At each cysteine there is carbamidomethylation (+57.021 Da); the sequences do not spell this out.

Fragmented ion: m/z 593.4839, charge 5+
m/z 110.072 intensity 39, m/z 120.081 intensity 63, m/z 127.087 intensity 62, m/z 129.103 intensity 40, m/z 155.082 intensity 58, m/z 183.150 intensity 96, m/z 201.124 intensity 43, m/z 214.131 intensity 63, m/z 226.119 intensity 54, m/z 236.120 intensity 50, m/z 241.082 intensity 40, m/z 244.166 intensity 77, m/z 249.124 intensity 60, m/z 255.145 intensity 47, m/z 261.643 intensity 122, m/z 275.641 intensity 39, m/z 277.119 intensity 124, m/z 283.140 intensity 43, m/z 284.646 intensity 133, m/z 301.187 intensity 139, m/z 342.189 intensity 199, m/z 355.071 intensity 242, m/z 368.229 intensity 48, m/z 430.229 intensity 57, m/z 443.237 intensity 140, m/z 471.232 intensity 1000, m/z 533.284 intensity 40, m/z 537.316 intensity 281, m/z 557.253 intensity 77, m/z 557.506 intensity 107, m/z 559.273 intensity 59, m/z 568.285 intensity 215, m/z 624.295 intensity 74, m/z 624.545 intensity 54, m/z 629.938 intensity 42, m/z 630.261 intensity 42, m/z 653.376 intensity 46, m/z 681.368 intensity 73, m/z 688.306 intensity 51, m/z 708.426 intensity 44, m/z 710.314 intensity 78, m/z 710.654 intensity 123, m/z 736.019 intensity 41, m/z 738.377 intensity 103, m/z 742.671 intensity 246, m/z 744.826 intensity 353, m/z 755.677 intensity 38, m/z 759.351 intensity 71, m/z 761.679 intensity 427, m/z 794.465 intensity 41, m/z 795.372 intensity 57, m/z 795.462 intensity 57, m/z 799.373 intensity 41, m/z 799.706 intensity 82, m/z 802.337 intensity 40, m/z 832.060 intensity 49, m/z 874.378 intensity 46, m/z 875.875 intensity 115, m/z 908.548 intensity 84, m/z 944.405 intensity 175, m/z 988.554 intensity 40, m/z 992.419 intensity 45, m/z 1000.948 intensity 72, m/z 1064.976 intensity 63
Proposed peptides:
1. RGQEPLGPGALHFDLRDDDDAEEEGPK | very strong, 99%
Mods: none
Mass error: +4.7 ppm
Cleavages seen: 18 of 26
Protein: Ribosome quality control complex subunit TCF25 (TCF25, Q9BQ70)
Observed mass: 2962.383 Da
Order not fixed by the main ion series: R1-G2, G9-A10, L15-D19, A21-E22, P26-K27
Ion assignments:
y2 +PK 244.166
y3 +G 301.187
y4 +E 430.229
y5 +E 559.273
y7 +AE 759.351
y8 +D 874.378
y13++ 744.826
y14++ +D 802.337
y15++ +F 875.875
y16++ +H 944.405
y16+++ 629.938
y17++ +L 1000.948
y19++ +GA 1064.976
y19+++ 710.314
y20+++ +P 742.671
y21+++ +G 761.679
y22+++ +L 799.373
b2 +RG 214.131
b3 +Q 342.189
b4 +E 471.232
b4++ 236.120
b5 +P 568.285
b5++ 284.646
b6 +L 681.368
y1-H2O 129.103
b5-H2O++ 275.641
a4 443.237
a6 653.376
internal GP-CO 127.087
internal GP 155.082
internal PGA 226.119
internal GPGA 283.140
imm. H 110.072
imm. F 120.081
y19+++ isotope 710.654
y22+++ isotope 799.706

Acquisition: The material is from Homo sapiens. Precursors were fragmented using HCD.